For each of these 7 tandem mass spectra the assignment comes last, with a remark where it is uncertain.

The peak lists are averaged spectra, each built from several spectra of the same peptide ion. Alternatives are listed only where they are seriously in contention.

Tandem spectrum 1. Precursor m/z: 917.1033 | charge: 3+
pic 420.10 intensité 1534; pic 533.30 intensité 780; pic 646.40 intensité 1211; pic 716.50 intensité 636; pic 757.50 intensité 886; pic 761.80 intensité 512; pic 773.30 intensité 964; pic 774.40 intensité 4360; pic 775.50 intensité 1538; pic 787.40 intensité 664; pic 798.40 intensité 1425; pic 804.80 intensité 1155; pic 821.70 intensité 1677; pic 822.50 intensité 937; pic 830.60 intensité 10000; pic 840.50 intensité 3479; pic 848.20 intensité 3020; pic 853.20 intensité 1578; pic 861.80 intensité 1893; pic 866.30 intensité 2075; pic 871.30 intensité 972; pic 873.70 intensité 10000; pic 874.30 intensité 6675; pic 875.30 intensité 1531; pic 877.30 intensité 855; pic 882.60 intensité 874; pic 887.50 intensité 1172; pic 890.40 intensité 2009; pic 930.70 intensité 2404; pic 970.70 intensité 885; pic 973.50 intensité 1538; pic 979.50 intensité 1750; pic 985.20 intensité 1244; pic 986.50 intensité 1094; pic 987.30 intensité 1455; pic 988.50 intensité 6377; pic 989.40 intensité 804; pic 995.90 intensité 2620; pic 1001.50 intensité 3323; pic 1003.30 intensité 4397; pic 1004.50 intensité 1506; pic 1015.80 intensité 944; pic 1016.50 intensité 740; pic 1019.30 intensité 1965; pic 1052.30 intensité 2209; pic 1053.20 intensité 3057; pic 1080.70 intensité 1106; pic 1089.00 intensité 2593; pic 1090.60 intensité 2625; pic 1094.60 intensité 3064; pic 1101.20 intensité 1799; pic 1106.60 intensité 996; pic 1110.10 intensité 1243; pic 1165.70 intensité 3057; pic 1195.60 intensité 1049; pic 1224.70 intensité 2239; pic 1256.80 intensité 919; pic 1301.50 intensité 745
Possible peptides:
  ATGMNVNAMLSGPM(+15.99)GGDQQVGALISEGK (confidence 0.80)
  ATGMNVNAM(+15.99)LSGPMGGDQQVGALISEGK (confidence 0.05)
Localization is not certain.
Peaks accounted for, assuming the first: y17++ 830.60 | y18++ 874.30 | b20++ 988.50 | b10 1003.30 | y8 774.40 | y10 1001.50 | b24++ 1165.70 | b11 1090.60 | y20++ 995.90 | y22++ 1089.00 | y19++ 930.70 | b9 890.40 | b20-H2O++ 979.50 | y8 isotope 775.50 | y4 420.10 | y6 646.40 | b10-NH3 986.50 | y5 533.30 | y13 1301.50

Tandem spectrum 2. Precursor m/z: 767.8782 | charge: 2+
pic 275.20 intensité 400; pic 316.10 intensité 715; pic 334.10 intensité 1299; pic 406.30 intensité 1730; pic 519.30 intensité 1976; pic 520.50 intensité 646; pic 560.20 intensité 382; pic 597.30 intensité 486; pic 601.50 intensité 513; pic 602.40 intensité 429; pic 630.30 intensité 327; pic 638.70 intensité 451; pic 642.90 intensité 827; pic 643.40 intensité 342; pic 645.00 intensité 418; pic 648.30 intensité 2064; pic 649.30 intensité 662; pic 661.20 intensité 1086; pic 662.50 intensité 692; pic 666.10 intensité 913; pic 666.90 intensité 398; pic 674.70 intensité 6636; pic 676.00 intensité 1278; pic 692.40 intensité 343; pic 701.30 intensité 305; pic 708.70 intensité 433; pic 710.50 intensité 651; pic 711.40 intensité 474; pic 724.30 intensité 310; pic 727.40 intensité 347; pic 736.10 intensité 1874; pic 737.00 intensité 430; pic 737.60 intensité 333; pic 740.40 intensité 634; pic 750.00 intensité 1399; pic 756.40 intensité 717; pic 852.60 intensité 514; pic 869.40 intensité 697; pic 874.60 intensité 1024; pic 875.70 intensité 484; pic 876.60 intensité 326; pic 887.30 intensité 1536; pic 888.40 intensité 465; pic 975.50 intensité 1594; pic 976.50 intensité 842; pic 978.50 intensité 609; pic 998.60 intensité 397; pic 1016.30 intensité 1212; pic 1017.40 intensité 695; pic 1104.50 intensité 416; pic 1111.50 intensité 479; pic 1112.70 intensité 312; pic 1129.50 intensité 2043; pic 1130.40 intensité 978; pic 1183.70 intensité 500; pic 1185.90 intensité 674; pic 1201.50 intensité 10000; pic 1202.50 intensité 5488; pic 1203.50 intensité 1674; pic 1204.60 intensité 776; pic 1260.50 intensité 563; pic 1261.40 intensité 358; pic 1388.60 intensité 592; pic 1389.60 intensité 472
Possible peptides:
  GEM(+15.99)PETLLEIMQK (confidence 0.99)
Peaks accounted for: y10 1201.50 | y11++ 674.70 | y10 isotope 1202.50 | y5 648.30 | b10 1129.50 | y4 519.30 | y3 406.30 | y8 975.50 | b8 887.30 | b3 334.10 | b9 1016.30 | b6 661.20 | y7 874.60 | b10 isotope 1130.40 | y8 isotope 976.50 | b7-H2O 756.40 | b3-H2O 316.10 | b8-H2O 869.40 | b9 isotope 1017.40 | y5 isotope 649.30 | b12 1388.60 | b11 1260.50 | y7 isotope 875.70 | b10-H2O 1111.50 | b12 isotope 1389.60 | b8 isotope 888.40 | y9 1104.50 | y2 275.20 | b5 560.20 | b11 isotope 1261.40 | y5-H2O 630.30 | b10-H2O isotope 1112.70

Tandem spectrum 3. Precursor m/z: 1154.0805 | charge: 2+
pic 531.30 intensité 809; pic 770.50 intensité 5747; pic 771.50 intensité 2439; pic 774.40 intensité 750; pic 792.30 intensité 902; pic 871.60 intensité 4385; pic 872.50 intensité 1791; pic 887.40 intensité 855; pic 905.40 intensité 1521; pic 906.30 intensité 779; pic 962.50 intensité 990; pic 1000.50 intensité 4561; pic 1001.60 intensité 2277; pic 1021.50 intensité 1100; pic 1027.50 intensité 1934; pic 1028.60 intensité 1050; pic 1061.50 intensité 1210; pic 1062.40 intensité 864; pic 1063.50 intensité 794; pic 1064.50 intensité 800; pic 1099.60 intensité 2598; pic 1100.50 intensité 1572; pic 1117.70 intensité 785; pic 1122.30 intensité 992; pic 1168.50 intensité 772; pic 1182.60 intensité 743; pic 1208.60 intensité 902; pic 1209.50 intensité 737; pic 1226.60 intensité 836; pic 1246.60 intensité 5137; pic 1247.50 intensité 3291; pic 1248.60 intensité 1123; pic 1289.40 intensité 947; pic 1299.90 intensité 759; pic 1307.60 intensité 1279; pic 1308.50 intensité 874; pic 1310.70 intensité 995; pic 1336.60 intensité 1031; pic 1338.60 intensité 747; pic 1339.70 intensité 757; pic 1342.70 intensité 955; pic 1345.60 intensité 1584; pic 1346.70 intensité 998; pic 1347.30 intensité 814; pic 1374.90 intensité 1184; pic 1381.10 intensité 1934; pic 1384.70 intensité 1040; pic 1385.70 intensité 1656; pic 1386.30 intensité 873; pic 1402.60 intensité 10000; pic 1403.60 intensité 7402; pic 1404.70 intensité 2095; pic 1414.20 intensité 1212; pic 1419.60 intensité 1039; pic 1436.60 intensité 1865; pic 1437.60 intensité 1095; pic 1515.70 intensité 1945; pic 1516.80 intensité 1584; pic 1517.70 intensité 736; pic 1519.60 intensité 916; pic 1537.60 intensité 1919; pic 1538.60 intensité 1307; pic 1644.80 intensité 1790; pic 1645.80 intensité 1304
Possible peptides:
  AFDESIEIGVM(+15.99)VETPAAATIAR (confidence 0.90)
Peaks accounted for: y14 1402.60 | y14 isotope 1403.60 | y8 770.50 | y12 1246.60 | y10 1000.50 | y9 871.60 | y12 isotope 1247.50 | y11 1099.60 | y8 isotope 771.50 | y10 isotope 1001.60 | y15 1515.70 | b14 1537.60 | b13 1436.60 | y9 isotope 872.50 | y16 1644.80 | y14-NH3 1385.70 | y13 1345.60 | y15 isotope 1516.80 | y11 isotope 1100.50 | b8 905.40 | b14 isotope 1538.60 | y16 isotope 1645.80 | b12 1307.60 | b10 1061.50 | b13 isotope 1437.60 | y14-H2O 1384.70 | y13 isotope 1346.70 | b9 962.50 | b14-H2O 1519.60 | b7 792.30 | b11 1208.60 | b12 isotope 1308.50 | b10 isotope 1062.40 | b8-H2O 887.40 | y5 531.30 | b8 isotope 906.30 | b7-H2O 774.40 | b11 isotope 1209.50

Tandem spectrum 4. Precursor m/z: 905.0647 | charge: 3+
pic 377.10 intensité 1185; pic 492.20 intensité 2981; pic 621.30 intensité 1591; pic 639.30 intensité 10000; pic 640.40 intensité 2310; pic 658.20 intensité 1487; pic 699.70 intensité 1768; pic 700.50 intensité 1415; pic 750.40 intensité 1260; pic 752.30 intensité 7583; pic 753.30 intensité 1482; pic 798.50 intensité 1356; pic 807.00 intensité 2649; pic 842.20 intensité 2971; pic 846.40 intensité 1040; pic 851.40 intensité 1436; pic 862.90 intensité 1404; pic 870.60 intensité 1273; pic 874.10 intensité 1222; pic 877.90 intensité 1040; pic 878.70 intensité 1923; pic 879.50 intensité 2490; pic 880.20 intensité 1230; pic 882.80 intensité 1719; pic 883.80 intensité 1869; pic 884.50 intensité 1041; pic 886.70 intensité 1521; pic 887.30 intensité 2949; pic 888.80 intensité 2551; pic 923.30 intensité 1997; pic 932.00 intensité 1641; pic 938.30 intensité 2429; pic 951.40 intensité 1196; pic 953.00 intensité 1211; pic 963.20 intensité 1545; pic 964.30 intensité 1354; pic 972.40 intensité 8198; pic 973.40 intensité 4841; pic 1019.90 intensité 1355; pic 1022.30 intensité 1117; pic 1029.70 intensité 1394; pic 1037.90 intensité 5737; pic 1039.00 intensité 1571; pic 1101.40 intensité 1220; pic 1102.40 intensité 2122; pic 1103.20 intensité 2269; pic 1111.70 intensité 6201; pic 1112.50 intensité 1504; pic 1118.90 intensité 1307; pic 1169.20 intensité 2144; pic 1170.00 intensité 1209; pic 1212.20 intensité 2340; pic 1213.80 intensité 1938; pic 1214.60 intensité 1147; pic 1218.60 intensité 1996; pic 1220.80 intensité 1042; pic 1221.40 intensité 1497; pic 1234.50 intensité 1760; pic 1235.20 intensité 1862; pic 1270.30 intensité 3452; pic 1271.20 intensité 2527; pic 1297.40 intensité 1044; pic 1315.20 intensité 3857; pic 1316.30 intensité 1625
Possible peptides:
  FIEAM(+15.99)DDDFNTPEAYSVLFDMAR (confidence 0.99)
Peaks accounted for: y5 639.30 | b17-H2O++ 972.40 | y6 752.30 | b19++ 1111.70 | b18++ 1037.90 | b22++ 1270.30 | y4 492.20 | b14++ 807.00 | b15-H2O++ 879.50 | y8 or y16++ 938.30 | y5 isotope 640.40 | b20++ 1169.20 | y12++ 699.70 | b21++ 1234.50 | b16++ 932.00 | y5-H2O 621.30 | b11++ 658.20 | y6 isotope 753.30 | y7 851.40 | y13++ 750.40 | y9 1101.40 | y3 377.10

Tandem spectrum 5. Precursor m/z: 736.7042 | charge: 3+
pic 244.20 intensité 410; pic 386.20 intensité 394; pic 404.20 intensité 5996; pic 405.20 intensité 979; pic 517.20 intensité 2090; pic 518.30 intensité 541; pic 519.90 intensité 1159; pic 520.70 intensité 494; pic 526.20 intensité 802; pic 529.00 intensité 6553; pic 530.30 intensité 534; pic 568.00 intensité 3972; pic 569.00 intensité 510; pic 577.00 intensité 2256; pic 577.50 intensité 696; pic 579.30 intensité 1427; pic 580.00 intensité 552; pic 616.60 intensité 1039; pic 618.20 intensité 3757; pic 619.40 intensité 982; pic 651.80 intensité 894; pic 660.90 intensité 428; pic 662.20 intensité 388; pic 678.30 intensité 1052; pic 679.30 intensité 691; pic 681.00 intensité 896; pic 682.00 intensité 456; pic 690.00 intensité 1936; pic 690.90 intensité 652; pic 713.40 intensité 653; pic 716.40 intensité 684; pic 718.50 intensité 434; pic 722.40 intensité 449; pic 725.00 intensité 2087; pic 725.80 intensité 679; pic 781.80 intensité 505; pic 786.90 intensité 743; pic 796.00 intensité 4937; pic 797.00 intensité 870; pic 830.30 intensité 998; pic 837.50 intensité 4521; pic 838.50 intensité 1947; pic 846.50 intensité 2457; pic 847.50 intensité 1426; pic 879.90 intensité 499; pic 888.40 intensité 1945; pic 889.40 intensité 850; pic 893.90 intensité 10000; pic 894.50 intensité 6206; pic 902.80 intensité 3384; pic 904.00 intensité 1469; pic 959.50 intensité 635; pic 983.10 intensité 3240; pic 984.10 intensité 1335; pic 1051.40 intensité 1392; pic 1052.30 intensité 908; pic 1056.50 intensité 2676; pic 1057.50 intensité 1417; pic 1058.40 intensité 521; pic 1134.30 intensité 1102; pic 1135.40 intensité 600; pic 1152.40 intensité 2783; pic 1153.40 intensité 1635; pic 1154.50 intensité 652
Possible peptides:
  C(+39.99)HFHLPIYTPEVLTLC(+57.02)PK (confidence 0.99)
Peaks accounted for: b15-H2O++ 893.90 | y9++ 529.00 | y3 404.20 | b13++ 796.00 | b14-H2O++ 837.50 | b9-H2O++ 568.00 | y5 618.20 | b15++ 902.80 | b16++ 983.10 | b9 1152.40 | y9 1056.50 | b14++ 846.50 | b9++ 577.00 | y4 517.20 | b7 888.40 | b11++ 690.00 | b9 isotope 1153.40 | y10++ 579.30 | y9 isotope 1057.50 | b8 1051.40 | y9-H2O++ 519.90 | b5 678.30 | y7 830.30 | y3 isotope 405.20 | b8 isotope 1052.30 | b11-H2O++ 681.00 | y11-H2O++ 651.80 | b7 isotope 889.40 | b8++ 526.20 | b13-H2O++ 786.90 | y6-H2O 713.40 | y8 959.50 | y4 isotope 518.30 | y11++ 660.90 | y2 244.20 | y3-H2O 386.20

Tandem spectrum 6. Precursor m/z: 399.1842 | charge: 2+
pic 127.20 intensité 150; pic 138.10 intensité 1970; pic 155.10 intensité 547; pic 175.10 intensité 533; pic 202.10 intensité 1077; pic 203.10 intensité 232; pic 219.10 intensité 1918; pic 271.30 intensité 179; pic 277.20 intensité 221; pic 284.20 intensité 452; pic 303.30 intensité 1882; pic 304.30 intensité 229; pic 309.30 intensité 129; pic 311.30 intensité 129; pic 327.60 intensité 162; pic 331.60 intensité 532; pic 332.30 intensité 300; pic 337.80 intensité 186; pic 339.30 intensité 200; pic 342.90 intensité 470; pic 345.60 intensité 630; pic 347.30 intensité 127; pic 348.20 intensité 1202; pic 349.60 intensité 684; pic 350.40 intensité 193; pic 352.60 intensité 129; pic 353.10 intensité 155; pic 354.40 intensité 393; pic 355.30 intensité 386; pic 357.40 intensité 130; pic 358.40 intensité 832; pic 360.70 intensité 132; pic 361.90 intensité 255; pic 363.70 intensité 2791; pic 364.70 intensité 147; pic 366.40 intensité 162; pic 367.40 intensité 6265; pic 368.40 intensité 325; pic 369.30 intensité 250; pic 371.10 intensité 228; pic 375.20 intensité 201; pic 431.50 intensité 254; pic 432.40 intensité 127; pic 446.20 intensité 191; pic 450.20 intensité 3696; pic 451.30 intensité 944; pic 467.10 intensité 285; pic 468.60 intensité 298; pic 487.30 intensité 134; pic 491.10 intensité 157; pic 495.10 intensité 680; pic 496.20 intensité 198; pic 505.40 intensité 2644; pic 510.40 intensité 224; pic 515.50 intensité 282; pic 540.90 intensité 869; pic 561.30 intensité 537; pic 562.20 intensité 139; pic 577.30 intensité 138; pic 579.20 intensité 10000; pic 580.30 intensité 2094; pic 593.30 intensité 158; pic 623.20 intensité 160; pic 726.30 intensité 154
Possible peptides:
  AM(+15.99)EFGAR (confidence 0.99)
Peaks accounted for: y5 579.20 | y4 450.20 | y6++ 363.70 | y5 isotope 580.30 | b2 219.10 | y3 303.30 | b3 348.20 | y4 isotope 451.30 | b4 495.10 | y5-H2O 561.30 | y1 175.10 | b4 isotope 496.20

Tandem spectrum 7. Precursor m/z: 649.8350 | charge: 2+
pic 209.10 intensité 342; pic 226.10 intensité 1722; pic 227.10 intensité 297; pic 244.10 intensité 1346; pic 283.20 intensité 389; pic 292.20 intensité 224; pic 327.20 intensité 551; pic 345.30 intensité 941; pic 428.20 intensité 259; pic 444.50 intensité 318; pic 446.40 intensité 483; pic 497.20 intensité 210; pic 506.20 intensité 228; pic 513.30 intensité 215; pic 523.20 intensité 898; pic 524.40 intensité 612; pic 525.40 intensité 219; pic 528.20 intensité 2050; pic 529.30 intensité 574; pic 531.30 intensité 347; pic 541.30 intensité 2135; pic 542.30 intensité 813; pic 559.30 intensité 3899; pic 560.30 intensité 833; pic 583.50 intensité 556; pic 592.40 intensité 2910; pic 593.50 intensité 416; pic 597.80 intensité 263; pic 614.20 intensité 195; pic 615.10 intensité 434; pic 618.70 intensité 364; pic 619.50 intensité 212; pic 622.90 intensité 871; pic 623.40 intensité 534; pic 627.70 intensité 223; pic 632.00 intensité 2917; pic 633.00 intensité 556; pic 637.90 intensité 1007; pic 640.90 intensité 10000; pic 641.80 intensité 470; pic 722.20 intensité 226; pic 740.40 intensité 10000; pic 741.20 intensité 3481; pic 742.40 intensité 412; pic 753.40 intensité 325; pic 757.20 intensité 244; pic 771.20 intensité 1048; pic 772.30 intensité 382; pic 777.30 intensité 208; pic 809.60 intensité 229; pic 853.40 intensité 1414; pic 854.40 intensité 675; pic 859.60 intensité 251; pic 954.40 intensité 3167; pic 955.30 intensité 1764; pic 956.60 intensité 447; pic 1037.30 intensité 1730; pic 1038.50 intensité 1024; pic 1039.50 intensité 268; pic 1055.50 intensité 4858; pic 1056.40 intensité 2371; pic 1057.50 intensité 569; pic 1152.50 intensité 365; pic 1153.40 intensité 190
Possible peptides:
  DKTTIPDYFAK (confidence 0.99)
Peaks accounted for: prec-H2O++ 640.90 | y6 740.40 | y9 1055.50 | b5 559.30 | y8 954.40 | y10++ 592.40 | y9 isotope 1056.40 | b5-H2O 541.30 | y4 528.20 | y8 isotope 955.30 | b2-H2O 226.10 | y7 853.40 | b2 244.10 | b3 345.30 | b5 isotope 560.30 | b5-H2O isotope 542.30 | y7 isotope 854.40 | y4 isotope 529.30 | b3-H2O 327.20 | b10 1152.50 | a5 531.30 | b7-H2O 753.40 | b4-H2O 428.20 | b10 isotope 1153.40

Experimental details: The sample material stems from Escherichia coli. Fragmentation used: CID. Fragment tolerance: 0.5 m/z.